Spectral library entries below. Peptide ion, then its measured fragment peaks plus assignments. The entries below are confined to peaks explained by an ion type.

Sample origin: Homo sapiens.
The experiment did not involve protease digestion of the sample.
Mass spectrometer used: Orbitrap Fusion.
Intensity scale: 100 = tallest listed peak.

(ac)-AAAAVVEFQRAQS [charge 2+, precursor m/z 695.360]
#1 120.081,4 <imm F>
#2 185.092,25 <b2>
#3 217.082,8 <y2-NH3>
#4 238.117,7 <b3-H2O>
#5 256.129,74 <b3>
#6 327.165,88 <b4>
#7 426.235,33 <b5>
#8 589.306,10 <y5>
#9 736.373,41 <y6>
#10 865.413,75 <y7>
#11 964.480,100 <y8>
#12 1063.556,31 <y9>
#13 1085.575,16 <b10>
#14 1134.593,17 <y10>
Confidence: high, 99%

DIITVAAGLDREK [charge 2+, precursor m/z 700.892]
#1 201.123,13 <a2>
#2 229.118,20 <b2>
#3 524.308,12 <b5-H2O>
#4 717.386,38 <y6>
#5 788.425,33 <y7>
#6 859.463,100 <y8>
#7 958.532,27 <y9>
#8 1059.583,64 <y10>
#9 1172.659,18 <y11>
Confidence: high, 99%

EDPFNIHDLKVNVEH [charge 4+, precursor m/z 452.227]
#1 110.071,73 <imm H>
#2 120.081,46 <imm F>
#3 156.077,100 <y1>
#4 217.082,9 <a2>
#5 227.066,30 <b2-H2O>
#6 251.151,7 <int(IH)>
#7 253.093,10 <int(HD)>
#8 262.118,13 <int(FN)>
#9 285.119,15 <y2>
#10 359.170,31 <int(PFN)>
#11 363.201,13 <y6²⁺>
#12 391.207,41 <y13⁴⁺>
#13 391.459,15 <y13⁴⁺ iso1>
#14 419.744,9 <y7²⁺>
#15 498.230,27 <y4>
#16 545.786,54 <y9²⁺>
#17 597.300,53 <y5>
#18 659.348,12 <y11²⁺>
#19 724.343,33 <int(PFNIHD)>
#20 838.474,13 <y7>
#21 935.493,19 <y8-H2O>
#22 1464.758,50 <y12>
Confidence: high, 99%